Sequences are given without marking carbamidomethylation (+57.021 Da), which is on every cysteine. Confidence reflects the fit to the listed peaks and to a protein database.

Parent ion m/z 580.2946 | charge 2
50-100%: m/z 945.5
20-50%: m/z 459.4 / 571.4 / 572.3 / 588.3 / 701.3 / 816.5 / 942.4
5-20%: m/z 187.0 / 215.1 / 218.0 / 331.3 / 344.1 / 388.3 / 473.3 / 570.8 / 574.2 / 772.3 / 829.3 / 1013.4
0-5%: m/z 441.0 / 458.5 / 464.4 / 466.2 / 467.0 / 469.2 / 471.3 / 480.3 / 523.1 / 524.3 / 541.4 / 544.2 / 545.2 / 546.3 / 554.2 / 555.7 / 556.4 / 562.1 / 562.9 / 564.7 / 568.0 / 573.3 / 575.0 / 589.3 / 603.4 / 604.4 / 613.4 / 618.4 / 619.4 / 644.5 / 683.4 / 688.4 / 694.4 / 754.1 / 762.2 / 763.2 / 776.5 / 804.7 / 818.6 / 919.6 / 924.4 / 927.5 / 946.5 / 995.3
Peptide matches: {"DVEDLEAGLAK": 0.99}
Mods: none | Formula: C49H82N12O20 | Calculated monoisotopic mass: 1158.5768 Da | Explained intensity: 76% | Bonds covered: 8 of 10 | Measured neutral mass: 1158.575 Da
Fragment ions:
187.0: a2
215.1: b2
218.0: y2
331.3: y3
344.1: b3
388.3: y4
459.4: y5
473.3: y9^2
544.2: a5
554.2: b5-18
571.4: precursor-18^2
588.3: y6
589.3: y6+i
701.3: b6 or y7
772.3: b7
816.5: y8
829.3: b8
924.4: b9-18
927.5: y9-18
942.4: b9
945.5: y9
946.5: y9+i
1013.4: b10

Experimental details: Sample organism: Doryteuthis pealeii. The sample: extract: SDS-PAGE in-gel tryptic digest. Digestion protease: trypsin. Run on LTQ Orbitrap, fragmented with CID. Fragment masses are of low resolution, good to about 0.5 m/z.